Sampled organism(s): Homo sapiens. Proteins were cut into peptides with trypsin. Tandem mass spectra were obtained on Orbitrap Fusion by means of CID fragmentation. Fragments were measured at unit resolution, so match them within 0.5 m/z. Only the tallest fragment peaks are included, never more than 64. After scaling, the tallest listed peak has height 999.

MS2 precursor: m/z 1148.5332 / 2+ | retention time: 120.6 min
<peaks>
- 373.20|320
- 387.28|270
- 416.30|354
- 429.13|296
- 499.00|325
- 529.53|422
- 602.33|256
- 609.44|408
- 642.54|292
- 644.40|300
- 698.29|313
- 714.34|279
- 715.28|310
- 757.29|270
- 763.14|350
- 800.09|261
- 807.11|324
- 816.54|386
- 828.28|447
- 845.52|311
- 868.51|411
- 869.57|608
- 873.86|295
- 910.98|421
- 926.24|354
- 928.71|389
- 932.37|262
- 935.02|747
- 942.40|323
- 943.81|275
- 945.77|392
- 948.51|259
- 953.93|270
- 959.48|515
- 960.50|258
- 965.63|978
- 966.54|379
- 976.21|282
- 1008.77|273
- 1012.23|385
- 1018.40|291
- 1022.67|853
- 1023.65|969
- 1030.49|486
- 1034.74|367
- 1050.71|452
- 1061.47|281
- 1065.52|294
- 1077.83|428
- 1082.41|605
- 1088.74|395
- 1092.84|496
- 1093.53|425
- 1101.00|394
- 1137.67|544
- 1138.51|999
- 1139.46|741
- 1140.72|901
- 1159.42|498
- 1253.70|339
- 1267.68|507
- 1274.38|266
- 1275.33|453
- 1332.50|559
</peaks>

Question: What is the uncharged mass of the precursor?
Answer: 2295.052 Da. Working: subtract the proton mass 1.00728 from the m/z, then multiply by 2.

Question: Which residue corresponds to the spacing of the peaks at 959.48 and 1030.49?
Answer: A residue mass of 71.04, that of alanine (A), matches the observed gap of 71.01.

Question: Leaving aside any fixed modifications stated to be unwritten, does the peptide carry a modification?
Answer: None to report.

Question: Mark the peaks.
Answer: 965.63 [y8], 1022.67 [y9], 1137.67 [y10], 959.48 [b9], 1030.49 [b10], 529.53 [y4], 868.51 [y7], 966.54 [y8 iso1], 416.30 [y3], 942.40 [b9-NH3], 715.28 [b7], 644.40 [b6], 429.13 [b4], 642.54 [y5], 960.50 [b9 iso1]

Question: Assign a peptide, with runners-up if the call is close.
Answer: IGEEQSAEDAEDGPPELLFIH
Confidence: near certain

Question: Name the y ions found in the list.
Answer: y3, y4, y5, y7, y8, y9 and y10.

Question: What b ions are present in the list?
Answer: b4, b6, b7, b9 and b10.